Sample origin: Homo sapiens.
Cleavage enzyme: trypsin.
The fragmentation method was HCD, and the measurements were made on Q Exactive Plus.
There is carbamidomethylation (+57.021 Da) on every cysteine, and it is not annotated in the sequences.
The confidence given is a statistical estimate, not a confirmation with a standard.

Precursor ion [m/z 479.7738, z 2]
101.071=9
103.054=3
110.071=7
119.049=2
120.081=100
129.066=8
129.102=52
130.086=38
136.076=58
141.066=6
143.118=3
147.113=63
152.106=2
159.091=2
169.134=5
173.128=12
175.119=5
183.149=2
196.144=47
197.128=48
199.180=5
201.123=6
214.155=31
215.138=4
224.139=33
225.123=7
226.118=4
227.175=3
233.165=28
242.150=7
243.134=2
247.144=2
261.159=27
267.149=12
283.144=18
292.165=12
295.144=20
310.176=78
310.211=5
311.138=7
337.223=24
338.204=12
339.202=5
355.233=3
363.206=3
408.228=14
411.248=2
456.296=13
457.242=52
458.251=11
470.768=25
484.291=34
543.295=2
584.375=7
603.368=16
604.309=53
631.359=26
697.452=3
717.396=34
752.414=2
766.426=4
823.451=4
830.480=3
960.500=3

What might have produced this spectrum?
QLLFFYK [0.99]

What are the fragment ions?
{"a1": 101.071, "immonium F": 120.081, "y1-H2O": 129.102, "y1-NH3": 130.086, "immonium Y": 136.076, "y1": 147.113, "internal LL-CO": 199.180, "a2": 214.155, "b2-H2O": 224.139, "b2-NH3": 225.123, "internal LL": 227.175, "internal LF-CO": 233.165, "b2": 242.150, "internal LF": 261.159, "internal FF-CO": 267.149, "internal FY-CO": 283.144, "y2-H2O": 292.165, "internal FF": 295.144, "y2": 310.176, "internal FY": 311.138, "b3-H2O": 337.223, "b3-NH3": 338.204, "b3": 355.233, "internal LFF": 408.228, "y3": 457.242, "precursor-H2O 2+": 470.768, "b4-H2O": 484.291, "y4": 604.309, "b5-H2O": 631.359, "y5": 717.396, "y6": 830.480}

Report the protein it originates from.
Ubiquitin-protein ligase E3C (UBE3C, Q15386), residues 100 to 106.

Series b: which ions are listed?
b2 and b3.

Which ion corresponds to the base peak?
At m/z 120.081 the ion is immonium F, which denotes the immonium ion of phenylalanine.

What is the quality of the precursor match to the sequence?
We calculate m/z 479.7735, so the error is +0.7 ppm.